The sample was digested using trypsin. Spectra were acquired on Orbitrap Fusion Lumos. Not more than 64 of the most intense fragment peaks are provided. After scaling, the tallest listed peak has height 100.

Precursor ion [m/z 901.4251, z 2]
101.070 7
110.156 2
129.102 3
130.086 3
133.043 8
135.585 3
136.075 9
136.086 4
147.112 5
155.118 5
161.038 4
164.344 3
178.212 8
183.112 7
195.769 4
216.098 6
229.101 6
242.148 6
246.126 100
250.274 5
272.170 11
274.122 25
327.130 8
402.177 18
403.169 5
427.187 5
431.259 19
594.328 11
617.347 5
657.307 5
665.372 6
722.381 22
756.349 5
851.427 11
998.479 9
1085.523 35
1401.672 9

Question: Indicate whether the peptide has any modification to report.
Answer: Reportable modification: yes; carbamidomethylation on C1.

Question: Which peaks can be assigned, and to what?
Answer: 101.070 = Q immonium | 129.102 = y(1)-H2O | 130.086 = y(1)-NH3 | 133.043 = a(1) | 136.075 = Y immonium | 147.112 = y(1) | 216.098 = int QS | 242.148 = int IQ | 246.126 = a(2) | 274.122 = b(2) | 402.177 = b(3) | 431.259 = y(4) | 594.328 = y(5) | 665.372 = y(6) | 722.381 = y(7) | 756.349 = y(14)-NH3²⁺ | 851.427 = y(8) | 998.479 = y(9) | 1085.523 = y(10)

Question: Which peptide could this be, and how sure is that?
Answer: C[Carbamidomethyl]IQSEVSFEGAYGNLK 99%

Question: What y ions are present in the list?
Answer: y1, y4, y5, y6, y7, y8, y9 and y10.

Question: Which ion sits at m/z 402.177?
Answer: The peak at m/z 402.177 is the ion b(3), which here means the first 3 residues (CIQ), charge 1+.

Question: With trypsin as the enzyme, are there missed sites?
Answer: No.